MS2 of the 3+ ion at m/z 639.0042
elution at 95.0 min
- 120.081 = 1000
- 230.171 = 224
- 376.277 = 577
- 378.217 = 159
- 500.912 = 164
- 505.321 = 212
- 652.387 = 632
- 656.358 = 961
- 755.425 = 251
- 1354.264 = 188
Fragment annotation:
- y1, 376.277
- y2, 505.321
- y3, 652.387
- b4, 656.358
- b5, 755.425
- imm(F), 120.081
- tag ion, 230.171
Candidate sequences:
#1 [TMT6plex]-QPSNVFETMFEK[TMT6plex] [90%]
Monoisotopic mass: 1913.9963 Da; Intensity explained: 88%; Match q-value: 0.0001; Protein: Glutathione S-transferase kappa 1 (gstk1, A0AB32T2G0); Protein positions: 83-94; Organism: Danio rerio; Measured neutral mass: 1913.991 Da; Order not shown by the fragments: Q1-N4, F6-M9

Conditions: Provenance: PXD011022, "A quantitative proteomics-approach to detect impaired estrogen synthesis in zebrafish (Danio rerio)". Biological source: Danio rerio. Protease: trypsin. Source instrument: Q Exactive.